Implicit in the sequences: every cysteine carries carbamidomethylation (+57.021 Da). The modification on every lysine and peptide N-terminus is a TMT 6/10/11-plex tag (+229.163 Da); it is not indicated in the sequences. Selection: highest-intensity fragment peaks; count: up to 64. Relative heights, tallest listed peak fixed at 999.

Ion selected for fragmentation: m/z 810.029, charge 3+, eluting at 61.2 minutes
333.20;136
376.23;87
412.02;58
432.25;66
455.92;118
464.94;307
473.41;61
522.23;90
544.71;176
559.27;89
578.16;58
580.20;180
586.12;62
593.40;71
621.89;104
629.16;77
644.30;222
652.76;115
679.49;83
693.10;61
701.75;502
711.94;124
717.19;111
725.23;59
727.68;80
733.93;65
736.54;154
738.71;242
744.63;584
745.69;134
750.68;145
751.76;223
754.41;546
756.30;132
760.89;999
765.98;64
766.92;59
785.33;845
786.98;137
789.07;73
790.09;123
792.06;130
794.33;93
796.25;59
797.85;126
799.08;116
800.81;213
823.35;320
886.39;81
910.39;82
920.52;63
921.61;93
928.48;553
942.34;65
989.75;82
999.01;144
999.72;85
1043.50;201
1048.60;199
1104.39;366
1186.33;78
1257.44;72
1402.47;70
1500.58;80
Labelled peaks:
m/z 333.20: y3
m/z 432.25: y4
m/z 717.19: y7
m/z 928.48: y10
m/z 464.94: y10++
m/z 1043.50: y11
m/z 522.23: y11++
m/z 586.12: y12++
m/z 621.89: y13++
m/z 886.39: y18++
m/z 1186.33: b8
m/z 1257.44: b9
m/z 1500.58: b11
m/z 942.34: b16++
m/z 999.01: b17++
m/z 1048.60: b18++
m/z 455.92: y10-H2O++
m/z 789.07: y17-H3PO4++
m/z 559.27: b3-H3PO4
m/z 823.35: b5-H3PO4
m/z 920.52: b6-H3PO4
m/z 644.30: b10-H3PO4++
m/z 1402.47: b11-H3PO4
m/z 701.75: b11-H3PO4++
m/z 999.72: b18-H3PO4++
m/z 750.68: b11++ or b12-H3PO4++
m/z 754.41: y16++ or b4
Likeliest peptide: EMS[+79.9663]PS[+79.9663]PPAAQDPGGTALVSAR
ID confidence: very strong
Mods: phosphorylation on S3 and phosphorylation on S5; Chemical formula: C93[13C]4H161N26[15N]O39P2S; Bonds covered: 9 of 20; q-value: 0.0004; From protein: Centrosomal protein of 170 kDa protein B (CEP170B, Q9Y4F5); Residues: 984-1004

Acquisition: The analysed material came from Homo sapiens. Conditions of this sample: strain: HEK293T; material: cells; extract: phosphopeptide enrichment (Fe-NTA); fraction: 3. Protease for the digest: trypsin. The mass spectrometer used was Orbitrap Fusion Lumos, with CID as the fragmentation method. The fragment scans are low resolution (about ±0.5 m/z).